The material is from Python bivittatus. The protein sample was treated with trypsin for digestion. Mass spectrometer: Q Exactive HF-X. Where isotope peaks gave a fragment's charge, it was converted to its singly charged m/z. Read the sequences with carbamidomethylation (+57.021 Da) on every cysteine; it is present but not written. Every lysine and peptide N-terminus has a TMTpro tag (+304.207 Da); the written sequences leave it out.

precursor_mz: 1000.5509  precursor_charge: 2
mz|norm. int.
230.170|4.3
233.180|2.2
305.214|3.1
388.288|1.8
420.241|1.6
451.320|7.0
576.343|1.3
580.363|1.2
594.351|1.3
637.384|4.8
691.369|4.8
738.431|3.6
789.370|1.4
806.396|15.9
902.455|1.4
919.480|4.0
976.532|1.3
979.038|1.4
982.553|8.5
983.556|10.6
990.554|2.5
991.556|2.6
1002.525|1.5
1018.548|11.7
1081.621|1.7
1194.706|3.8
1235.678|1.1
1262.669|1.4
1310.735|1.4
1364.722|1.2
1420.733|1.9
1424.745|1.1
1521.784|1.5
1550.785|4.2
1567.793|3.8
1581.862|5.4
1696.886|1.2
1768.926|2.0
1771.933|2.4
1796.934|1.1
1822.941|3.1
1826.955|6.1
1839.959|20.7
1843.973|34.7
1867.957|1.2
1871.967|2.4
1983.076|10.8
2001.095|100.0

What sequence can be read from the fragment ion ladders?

Charge 2+ and m/z 1000.5509 put the neutral mass of the precursor at 1999.087 Da.

y-ion series, C-terminus onward, starting at 19.018 (water plus a proton):
y1 451.320: +432.302 = K(+304.21)
y2 580.363: +129.043 = E
y3 637.384: +57.021 = G
y4 738.431: +101.047 = T
y6 982.553: +244.122 = a gap, perhaps F + P, or L/I + M
y7 1081.621: +99.068 = V
y8 1194.706: +113.085 = L/I
Last y ion to whole peptide (MH+): 805.39 = residues left unassigned

b series (read from the N-terminus; start 1.007, a proton):
b1 420.241: +419.234 = D with the terminal +304.21
b2 576.343: +156.102 = R
b3 691.369: +115.026 = D
b4 806.396: +115.027 = D
b5 919.480: +113.084 = L/I
b6 1018.548: +99.068 = V
b8 1262.669: +244.121 = a gap, perhaps F + P, or L/I + M
b10 1420.733: +158.064 = a gap, perhaps A + S, or G + T
Last b -> MH+ - H2O (whole peptide): 561.35 = a gap, perhaps E + K(+304.21)

Result: DRDDLV[244.121 Da]TGEK, incomplete where a mass is shown. L stands for leucine or isoleucine, which have the same mass.

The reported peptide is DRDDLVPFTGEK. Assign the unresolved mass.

244.121: PF, 244.121 by calculation
Whole peptide: calculated 1999.087 Da, measured 1999.087.

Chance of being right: 99%
Annotation:
  806.396 b4
  1018.548 b6
  982.553 y6
  451.320 y1
  637.384 y3
  691.369 b3
  919.480 b5
  1194.706 y8
  738.431 y4
  305.214 cleaved tag
  991.556 a6 isotope
  990.554 a6
  1420.733 b10
  1081.621 y7
  420.241 b1
  1262.669 b8
  902.455 b5-NH3
  789.370 b4-NH3
  576.343 b2
  580.363 y2